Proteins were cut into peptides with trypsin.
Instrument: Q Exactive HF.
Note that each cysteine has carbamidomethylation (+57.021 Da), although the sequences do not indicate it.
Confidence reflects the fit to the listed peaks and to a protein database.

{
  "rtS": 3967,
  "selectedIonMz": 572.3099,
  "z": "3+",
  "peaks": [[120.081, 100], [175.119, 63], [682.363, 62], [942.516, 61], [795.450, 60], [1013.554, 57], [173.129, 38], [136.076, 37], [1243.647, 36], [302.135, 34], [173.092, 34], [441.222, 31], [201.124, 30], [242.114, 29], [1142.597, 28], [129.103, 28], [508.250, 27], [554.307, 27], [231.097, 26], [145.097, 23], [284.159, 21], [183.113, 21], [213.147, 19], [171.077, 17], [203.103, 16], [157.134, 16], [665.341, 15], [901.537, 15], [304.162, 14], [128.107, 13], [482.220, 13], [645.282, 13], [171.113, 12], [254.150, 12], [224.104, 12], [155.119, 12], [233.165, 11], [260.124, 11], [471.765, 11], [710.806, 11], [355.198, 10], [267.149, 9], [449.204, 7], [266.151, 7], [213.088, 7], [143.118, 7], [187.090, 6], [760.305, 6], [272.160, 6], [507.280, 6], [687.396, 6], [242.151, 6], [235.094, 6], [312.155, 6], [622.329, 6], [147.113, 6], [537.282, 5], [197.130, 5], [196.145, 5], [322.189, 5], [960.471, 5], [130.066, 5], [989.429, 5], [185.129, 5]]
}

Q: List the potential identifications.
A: LSTAVTEAFIQLHER - confident, 99%

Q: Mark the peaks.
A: 120.081 (imm F), 143.118 (int. AV-CO), 145.097 (int. TA-CO), 171.113 (int. AV), 173.092 (int. TA), 173.129 (a2), 175.119 (y1), 183.113 (b2-H2O), 201.124 (b2), 203.103 (int. TE-CO), 213.088 (int. TE-H2O), 231.097 (int. TE), 242.114 (int. STA-H2O), 242.151 (int. IQ), 254.150 (int. TAV-H2O), 260.124 (int. STA), 272.160 (int. TAV), 284.159 (b3-H2O), 302.135 (int. TEA), 304.162 (y2), 355.198 (b4-H2O), 441.222 (y3), 449.204 (int. TEAF), 471.765 (y7^2), 507.280 (y8^2), 508.250 (int. QLHE), 537.282 (y4-NH3), 554.307 (y4), 622.329 (y10^2), 665.341 (y5-NH3), 682.363 (y5), 795.450 (y6), 942.516 (y7), 1013.554 (y8), 1142.597 (y9), 1243.647 (y10)

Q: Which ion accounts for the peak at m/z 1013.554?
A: It is y8 at m/z 1013.554: the last 8 residues (AFIQLHER), charge 1+.

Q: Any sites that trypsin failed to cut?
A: The peptide contains none.